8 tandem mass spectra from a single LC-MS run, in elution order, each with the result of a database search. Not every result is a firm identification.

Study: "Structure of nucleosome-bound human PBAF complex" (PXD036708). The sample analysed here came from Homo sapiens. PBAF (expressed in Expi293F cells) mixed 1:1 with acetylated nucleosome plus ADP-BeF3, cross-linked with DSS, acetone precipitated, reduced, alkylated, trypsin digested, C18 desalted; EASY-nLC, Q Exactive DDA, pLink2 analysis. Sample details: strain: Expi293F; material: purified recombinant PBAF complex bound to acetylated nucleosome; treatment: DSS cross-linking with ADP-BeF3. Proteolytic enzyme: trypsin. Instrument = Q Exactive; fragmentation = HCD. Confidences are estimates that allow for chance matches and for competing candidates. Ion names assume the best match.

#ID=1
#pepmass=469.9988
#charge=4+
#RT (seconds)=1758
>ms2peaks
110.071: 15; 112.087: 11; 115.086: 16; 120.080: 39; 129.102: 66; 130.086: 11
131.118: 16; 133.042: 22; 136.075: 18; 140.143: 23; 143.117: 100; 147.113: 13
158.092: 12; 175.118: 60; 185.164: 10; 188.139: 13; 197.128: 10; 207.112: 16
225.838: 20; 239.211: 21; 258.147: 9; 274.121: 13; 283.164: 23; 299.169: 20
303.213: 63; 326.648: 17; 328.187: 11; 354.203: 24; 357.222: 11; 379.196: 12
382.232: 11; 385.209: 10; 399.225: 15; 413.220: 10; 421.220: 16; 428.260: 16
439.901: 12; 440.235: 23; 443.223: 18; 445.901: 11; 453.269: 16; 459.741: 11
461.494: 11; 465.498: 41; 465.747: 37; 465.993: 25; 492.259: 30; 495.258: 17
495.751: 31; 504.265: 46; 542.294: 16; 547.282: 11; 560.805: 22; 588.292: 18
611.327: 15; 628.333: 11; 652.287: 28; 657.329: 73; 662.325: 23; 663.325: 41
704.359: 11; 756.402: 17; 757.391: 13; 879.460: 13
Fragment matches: y(1) +R = 175.118; y(2) +K = 303.213; y(4) +ED = 547.282; y(7) +GFK = 879.460; y(7)^2 = 440.235; y(8)^2 +Q = 504.265; y(9)^2 +L = 560.805; y(10)^2 +T = 611.327; y(11)^3 +N = 445.901; b(2) +[+57.0215]-LQ = 299.169; b(4) +SG = 443.223; b(5) +V = 542.294; b(7) +NT = 757.391; y(1)-17 = 158.092; y(8)-18^2 = 495.258; y(8)-17^2 = 495.751; a(1) = 143.117; parent-18^4 = 465.498; parent-17^4 = 465.747; R-17 immonium = 112.087; F immonium = 120.080; parent-17^4+i = 465.993
Candidates, best first:
1) [+57.0215]-LQSGVNTLQGFKEDKR (confidence 70%)
Measured neutral mass: 1875.966 Da

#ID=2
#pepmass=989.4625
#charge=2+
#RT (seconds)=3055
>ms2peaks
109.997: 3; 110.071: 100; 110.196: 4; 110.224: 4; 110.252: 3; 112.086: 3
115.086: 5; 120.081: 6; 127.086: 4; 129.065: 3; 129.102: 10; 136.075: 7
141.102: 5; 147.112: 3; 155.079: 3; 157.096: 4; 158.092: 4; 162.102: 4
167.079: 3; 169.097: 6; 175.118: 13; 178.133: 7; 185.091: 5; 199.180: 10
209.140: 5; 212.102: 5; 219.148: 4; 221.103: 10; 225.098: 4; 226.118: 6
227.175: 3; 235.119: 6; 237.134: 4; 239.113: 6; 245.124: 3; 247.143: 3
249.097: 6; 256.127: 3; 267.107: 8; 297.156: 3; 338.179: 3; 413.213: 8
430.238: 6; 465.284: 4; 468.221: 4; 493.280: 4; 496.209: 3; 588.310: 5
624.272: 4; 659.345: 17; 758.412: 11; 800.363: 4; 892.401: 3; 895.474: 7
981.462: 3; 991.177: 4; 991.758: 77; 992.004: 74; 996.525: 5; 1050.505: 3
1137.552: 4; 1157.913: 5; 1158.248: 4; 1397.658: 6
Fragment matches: y(1) +R = 175.118; y(2) +Y = 338.179; y(6) = 800.363; y(8) +HL = 1050.505; y(9) +S = 1137.552; y(11) +PY = 1397.658; b(2) +FV = 247.143; y(1)-17 = 158.092; a(2) = 219.148; H immonium = 110.071; R-17 immonium = 112.086; F immonium = 120.081; Y immonium = 136.075
Candidates, best first:
1) FVGYNPYSHLAYNNYR (confidence 65%)
Measured neutral mass: 1976.910 Da

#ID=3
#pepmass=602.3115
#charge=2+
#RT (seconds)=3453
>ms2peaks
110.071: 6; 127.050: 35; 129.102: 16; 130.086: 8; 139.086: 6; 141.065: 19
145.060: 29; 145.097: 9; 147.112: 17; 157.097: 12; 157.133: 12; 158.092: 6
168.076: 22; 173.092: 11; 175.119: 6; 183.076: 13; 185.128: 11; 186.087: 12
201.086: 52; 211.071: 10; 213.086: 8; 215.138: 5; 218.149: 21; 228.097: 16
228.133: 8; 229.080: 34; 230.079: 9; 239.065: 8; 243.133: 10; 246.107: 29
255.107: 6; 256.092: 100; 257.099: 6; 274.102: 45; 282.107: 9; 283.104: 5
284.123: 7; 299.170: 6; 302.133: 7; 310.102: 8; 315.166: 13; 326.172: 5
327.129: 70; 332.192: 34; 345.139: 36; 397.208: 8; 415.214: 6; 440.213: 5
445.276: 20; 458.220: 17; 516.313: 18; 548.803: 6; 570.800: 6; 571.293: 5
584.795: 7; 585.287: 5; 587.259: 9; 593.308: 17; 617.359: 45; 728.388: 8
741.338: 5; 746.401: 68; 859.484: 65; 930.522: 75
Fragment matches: y(1) +K = 147.112; y(2) +A = 218.149; y(3) +N = 332.192; y(4) +L = 445.276; y(5) +A = 516.313; y(6) +T = 617.359; y(7) +E = 746.401; y(8) +L = 859.484; y(9) +A = 930.522; b(2) +[+57.0215]-DT = 274.102; b(3) +A = 345.139; b(4) +L = 458.220; b(5) +E = 587.259; y(1)-18 = 129.102; y(1)-17 = 130.086; y(3)-17 = 315.166; y(7)-18 = 728.388; b(2)-18 = 256.092; b(3)-18 = 327.129; b(4)-18 = 440.213; b(7)-18 = 741.338; a(1) = 145.060; a(2) = 246.107; parent-18^2 = 593.308; internal TA-28 = 145.097; internal AL-28 = 157.133; internal NA-28 = 158.092; internal TA = 173.092; internal AL = 185.128; internal NA = 186.087; internal LE-28 = 215.138; internal LN = 228.133; internal LE = 243.133; internal ETA-18 = 284.123; internal ALN = 299.170; internal ETA = 302.133; internal TALE = 415.214
Candidates, best first:
1) [+57.0215]-DTALETALNAK (confidence 70%)
Measured neutral mass: 1202.608 Da

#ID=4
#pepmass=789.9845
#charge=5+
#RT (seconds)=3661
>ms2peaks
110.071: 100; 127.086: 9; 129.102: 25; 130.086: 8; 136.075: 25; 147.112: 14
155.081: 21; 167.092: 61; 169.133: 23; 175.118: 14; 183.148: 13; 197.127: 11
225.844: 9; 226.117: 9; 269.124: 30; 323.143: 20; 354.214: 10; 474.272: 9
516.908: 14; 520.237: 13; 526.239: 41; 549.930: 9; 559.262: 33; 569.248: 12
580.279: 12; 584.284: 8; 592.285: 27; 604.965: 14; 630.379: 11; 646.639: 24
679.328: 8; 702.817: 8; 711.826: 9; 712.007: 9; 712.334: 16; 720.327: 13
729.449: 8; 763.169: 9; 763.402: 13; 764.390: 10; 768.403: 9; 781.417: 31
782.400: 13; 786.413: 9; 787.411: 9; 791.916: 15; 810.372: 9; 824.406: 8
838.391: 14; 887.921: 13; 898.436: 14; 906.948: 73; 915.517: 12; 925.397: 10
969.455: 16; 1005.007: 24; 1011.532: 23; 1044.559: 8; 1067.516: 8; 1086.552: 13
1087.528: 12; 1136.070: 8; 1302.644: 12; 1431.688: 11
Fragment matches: y(1) +K = 147.112; y(4) +PVM = 474.272; y(5) +R = 630.379; y(6) +V = 729.449; y(7) +W = 915.517; y(8) +E = 1044.559; y(10) +EE = 1302.644; y(11) +E = 1431.688; y(15)^2 = 906.948; y(15)^3 = 604.965; y(17)^2 +PV = 1005.007; y(19)^2 +VY = 1136.070; b(2) +H[+57.0215]Q = 323.143; b(5) +GTV = 580.279; b(7) +TE = 810.372; b(8) +D = 925.397; b(13)^2 = 720.327; b(14)^3 +H = 526.239; b(15)^2 +V = 838.391; b(15)^3 = 559.262; b(16)^2 +V = 887.921; b(16)^3 = 592.285; b(17)^2 +Y = 969.455; b(17)^3 = 646.639; b(19)^2 +PV = 1067.516; b(19)^3 = 712.007; y(1)-18 = 129.102; y(1)-17 = 130.086; y(15)-17^2 = 898.436; a(1) = 167.092; internal PG-28 = 127.086; internal PG = 155.081; internal PV-28 = 169.133; internal PV = 197.127; internal PGN = 269.124; H immonium = 110.071; Y immonium = 136.075
Candidates, best first:
1) H[+57.0215]QGTVTEDKNNASHVVYPVPGNLEEEEWVRPVMK (confidence 60%)
2) [+57.0215]-HQGTVTEDKNNASHVVYPVPGNLEEEEWVRPVMK (confidence 10%)
Measured neutral mass: 3944.886 Da

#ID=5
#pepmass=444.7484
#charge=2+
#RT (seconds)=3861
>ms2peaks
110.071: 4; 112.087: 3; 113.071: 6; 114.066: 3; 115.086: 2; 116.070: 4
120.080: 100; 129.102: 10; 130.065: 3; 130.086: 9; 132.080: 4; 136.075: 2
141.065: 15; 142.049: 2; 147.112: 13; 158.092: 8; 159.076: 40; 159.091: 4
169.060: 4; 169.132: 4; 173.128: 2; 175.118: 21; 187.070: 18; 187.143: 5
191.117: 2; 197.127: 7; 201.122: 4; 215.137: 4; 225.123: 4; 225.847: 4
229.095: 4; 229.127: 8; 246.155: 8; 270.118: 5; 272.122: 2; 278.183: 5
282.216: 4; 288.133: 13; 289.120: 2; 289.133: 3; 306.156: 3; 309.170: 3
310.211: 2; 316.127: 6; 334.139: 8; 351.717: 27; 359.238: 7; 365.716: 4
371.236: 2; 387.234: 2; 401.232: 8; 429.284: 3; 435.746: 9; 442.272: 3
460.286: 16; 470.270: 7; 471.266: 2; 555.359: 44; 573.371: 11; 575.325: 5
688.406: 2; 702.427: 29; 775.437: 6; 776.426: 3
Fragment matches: y(1) +R = 175.118; y(2) +A = 246.155; y(3) +L = 359.238; y(4) +T[-18.0106] = 442.272; y(5) +L = 555.359; y(5)^2 = 278.183; y(6) +F = 702.427; y(6)^2 = 351.717; y(7)^2 +A = 387.234; b(2) +DA = 187.070; b(3) +F = 334.139; y(1)-17 = 158.092; y(2)-17 = 229.127; b(2)-18 = 169.060; b(3)-18 = 316.127; a(2) = 159.076; parent-18^2 = 435.746; internal LT[-18.0106]-28 = 169.132; internal LT[-18.0106] = 197.127; internal LT[-18.0106]L = 310.211; R-17 immonium = 112.087; F immonium = 120.080
Candidates, best first:
1) DAFLT[-18.0106]LAR (confidence 30%)
Measured neutral mass: 887.482 Da

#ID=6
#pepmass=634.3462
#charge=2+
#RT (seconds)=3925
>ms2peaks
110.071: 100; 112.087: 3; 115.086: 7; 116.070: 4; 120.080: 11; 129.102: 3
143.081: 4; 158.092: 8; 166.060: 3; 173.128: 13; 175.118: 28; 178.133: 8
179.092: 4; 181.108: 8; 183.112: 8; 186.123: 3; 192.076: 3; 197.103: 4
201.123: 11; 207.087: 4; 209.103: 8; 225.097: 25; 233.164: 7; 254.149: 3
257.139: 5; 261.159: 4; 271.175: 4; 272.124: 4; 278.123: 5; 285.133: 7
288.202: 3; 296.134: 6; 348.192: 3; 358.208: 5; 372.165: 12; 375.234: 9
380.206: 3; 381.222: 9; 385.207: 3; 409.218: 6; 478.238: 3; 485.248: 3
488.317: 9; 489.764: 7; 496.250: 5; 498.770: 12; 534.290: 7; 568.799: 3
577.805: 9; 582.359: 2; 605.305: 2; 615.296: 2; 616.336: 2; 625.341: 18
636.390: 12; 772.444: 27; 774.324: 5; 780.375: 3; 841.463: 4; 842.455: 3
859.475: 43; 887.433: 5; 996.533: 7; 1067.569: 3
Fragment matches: y(1) +R = 175.118; y(2) +L = 288.202; y(3) +S = 375.234; y(4) +I = 488.317; y(6) +HF = 772.444; y(7) +S = 859.475; y(8) +H = 996.533; y(8)^2 = 498.770; y(9) +A = 1067.569; y(9)^2 = 534.290; y(10)^2 +S = 577.805; b(2) +LS = 201.123; b(4) +AH = 409.218; b(5) +S = 496.250; b(7) +HF = 780.375; y(1)-17 = 158.092; y(2)-17 = 271.175; y(3)-17 = 358.208; y(7)-18 = 841.463; y(7)-17 = 842.455; y(8)-18^2 = 489.764; y(10)-18^2 = 568.799; b(2)-18 = 183.112; b(3)-18 = 254.149; b(5)-18 = 478.238; b(6)-18 = 615.296; a(2) = 173.128; a(4) = 381.222; parent-18^2 = 625.341; internal AH-28 = 181.108; internal HS-28 = 197.103; internal HS-18 = 207.087; internal AH = 209.103; internal HS = 225.097; internal FI-28 = 233.164; internal HF-28 = 257.139; internal FI = 261.159; internal SAH-18 = 278.123; internal HF = 285.133; internal SAH = 296.134; internal FIS = 348.192; internal SHF = 372.165; internal SHFI = 485.248; H immonium = 110.071; R-17 immonium = 112.087; F immonium = 120.080
Candidates, best first:
1) LSAHSHFISLR (confidence 99%)
Measured neutral mass: 1266.678 Da; Residues whose order the peaks leave open: H6-F7

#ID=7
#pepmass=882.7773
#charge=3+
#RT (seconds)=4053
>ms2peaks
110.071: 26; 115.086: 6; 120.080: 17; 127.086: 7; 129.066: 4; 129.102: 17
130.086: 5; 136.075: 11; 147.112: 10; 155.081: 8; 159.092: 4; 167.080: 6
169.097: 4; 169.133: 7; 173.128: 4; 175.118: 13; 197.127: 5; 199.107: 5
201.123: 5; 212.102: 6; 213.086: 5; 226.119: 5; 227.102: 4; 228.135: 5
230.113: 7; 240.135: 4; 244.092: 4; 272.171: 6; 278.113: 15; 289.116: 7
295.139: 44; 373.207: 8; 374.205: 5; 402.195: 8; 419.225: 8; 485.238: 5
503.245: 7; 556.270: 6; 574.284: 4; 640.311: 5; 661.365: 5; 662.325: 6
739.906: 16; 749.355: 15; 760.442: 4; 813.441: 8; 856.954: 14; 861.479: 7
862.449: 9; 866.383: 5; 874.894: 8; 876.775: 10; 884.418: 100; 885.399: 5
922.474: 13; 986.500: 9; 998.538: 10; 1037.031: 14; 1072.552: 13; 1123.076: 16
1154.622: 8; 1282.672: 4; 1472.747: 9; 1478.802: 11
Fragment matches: y(1) +R = 175.118; y(6) = 661.365; y(7) +V = 760.442; y(8) +T = 861.479; y(9) +H = 998.538; y(11) +GV = 1154.622; y(12) +Q = 1282.672; y(14) +PV = 1478.802; y(14)^2 = 739.906; y(15)^2 +F = 813.441; y(16)^2 +S = 856.954; y(17)^2 +M = 922.474; y(18)^2 +Q = 986.500; y(19)^2 +T = 1037.031; y(20)^2 +A = 1072.552; y(21)^2 +T = 1123.076; b(3) +SSN = 289.116; b(4) +L = 402.195; b(5) +T = 503.245; b(6) +A = 574.284; b(5)-18 = 485.238; b(6)-18 = 556.270; b(17)-18^2 = 884.418; a(4) = 374.205; parent-18^3 = 876.775; internal PV-28 = 169.133; internal TV-28 = 173.128; internal PV = 197.127; internal TV = 201.123; internal TQ-18 = 212.102; internal NL = 228.135; internal TQ = 230.113; H immonium = 110.071; F immonium = 120.080
Candidates, best first:
1) SSNLTATQMSFPVQGVHTVAQTVSR (confidence 99%)
Measured neutral mass: 2645.310 Da; Residues whose order the peaks leave open: S1-N3, P12-V13, G15-V16, A20-S24

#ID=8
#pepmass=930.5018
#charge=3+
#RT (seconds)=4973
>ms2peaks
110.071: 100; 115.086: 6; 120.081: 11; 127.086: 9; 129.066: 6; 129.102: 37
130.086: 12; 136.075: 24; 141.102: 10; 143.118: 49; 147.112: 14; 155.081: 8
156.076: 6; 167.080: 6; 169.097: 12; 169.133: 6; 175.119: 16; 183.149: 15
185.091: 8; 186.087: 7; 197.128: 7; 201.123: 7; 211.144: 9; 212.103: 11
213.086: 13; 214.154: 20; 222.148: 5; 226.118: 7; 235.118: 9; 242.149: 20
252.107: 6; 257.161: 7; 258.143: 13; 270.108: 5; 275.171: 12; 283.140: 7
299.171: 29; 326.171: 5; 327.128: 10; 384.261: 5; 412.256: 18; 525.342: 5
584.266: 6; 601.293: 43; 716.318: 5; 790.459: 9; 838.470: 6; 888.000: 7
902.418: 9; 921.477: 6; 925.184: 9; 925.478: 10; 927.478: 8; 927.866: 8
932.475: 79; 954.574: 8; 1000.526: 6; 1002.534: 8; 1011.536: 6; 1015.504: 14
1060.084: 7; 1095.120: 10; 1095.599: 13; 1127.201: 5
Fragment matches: y(1) +K = 147.112; y(2) +Q = 275.171; y(5) +PND = 601.293; y(6) +D = 716.318; y(8) +SV = 902.418; y(9) +I = 1015.504; y(18)^2 = 1000.526; b(2) +[+57.0215]-LA = 242.149; b(3) +G = 299.171; b(4) +L = 412.256; b(5) +L = 525.342; b(7) +QH = 790.459; b(9) +PD = 1002.534; b(15)^2 = 838.470; b(16)^2 +V = 888.000; y(1)-18 = 129.102; y(1)-17 = 130.086; y(2)-18 = 257.161; y(2)-17 = 258.143; y(5)-17 = 584.266; a(1) = 143.118; a(2) = 214.154; a(4) = 384.261; internal AG = 129.066; internal PI-28 = 183.149; internal PD-28 = 185.091; internal IS = 201.123; internal PI = 211.144; internal PN = 212.103; internal PD = 213.086; internal HP = 235.118; internal NH = 252.107; internal DPI = 326.171; internal DPN = 327.128; H immonium = 110.071
Candidates, best first:
1) [+57.0215]-LAGLLQHPDPIVINHVISVDPNDQK (confidence 70%)
Measured neutral mass: 2788.484 Da